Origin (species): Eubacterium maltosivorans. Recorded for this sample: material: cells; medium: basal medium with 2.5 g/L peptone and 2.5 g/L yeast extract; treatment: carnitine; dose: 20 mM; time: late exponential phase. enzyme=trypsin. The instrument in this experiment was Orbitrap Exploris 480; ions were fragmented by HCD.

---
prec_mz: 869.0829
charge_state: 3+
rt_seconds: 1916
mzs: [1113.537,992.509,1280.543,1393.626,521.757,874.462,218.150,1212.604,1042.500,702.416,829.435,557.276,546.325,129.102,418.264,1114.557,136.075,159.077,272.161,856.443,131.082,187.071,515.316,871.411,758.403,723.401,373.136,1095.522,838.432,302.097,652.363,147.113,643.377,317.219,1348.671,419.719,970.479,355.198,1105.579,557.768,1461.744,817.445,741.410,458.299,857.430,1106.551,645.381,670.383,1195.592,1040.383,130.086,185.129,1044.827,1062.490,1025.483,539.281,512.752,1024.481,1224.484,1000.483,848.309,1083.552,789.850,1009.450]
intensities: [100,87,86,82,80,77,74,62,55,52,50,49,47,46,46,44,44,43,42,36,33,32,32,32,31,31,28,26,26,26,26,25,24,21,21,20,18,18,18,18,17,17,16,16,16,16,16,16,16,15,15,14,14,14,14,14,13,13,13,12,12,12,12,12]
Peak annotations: no ion series assigned
Shortlist: unassigned
Observed mass: 2604.227 Da